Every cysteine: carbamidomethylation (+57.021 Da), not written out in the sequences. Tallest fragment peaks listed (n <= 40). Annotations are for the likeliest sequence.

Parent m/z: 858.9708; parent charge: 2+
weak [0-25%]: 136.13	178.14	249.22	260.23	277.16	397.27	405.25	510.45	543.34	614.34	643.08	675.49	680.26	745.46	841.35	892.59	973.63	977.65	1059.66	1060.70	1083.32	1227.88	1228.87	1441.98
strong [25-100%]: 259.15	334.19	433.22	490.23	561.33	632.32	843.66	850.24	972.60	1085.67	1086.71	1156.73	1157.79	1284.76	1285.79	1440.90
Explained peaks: 260.23: y2, 397.27: y3, 510.45: y4, 843.66: y7, 972.60: y8, 1085.67: y9, 1156.73: y10, 1227.88: y11, 1284.76: y12, 643.08: y12^2, 1440.90: y14, 277.16: b2, 334.19: b3, 433.22: b4, 490.23: b5, 561.33: b6, 632.32: b7, 745.46: b8, 259.15: b2-18, 543.34: b6-18, 614.34: b7-18, 178.14: a1, 249.22: a2, 405.25: a4, 850.24: prec-18^2, 136.13: Imm-Y, 973.63: y8 13C, 1086.71: y9 13C, 1157.79: y10 13C, 1228.87: y11 13C, 1285.79: y12 13C, 1441.98: y14 13C
Leading candidate: [Acetyl]-YAGVGAAIEYAVLHLK
Match confidence: 0.85
Formula: C81H125N19O22
Calculated monoisotopic mass: 1715.9247 Da
Precursor error: +1.4 ppm
Explained intensity: 89%
Observed mass: 1715.927 Da

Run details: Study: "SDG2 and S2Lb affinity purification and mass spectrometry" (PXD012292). organism=Arabidopsis thaliana. Experimental condition: material: seedlings; time: 10 days old. Protease for the digest: trypsin. Tandem mass spectra were obtained on Orbitrap Fusion. Fragment tolerance: 0.5 m/z.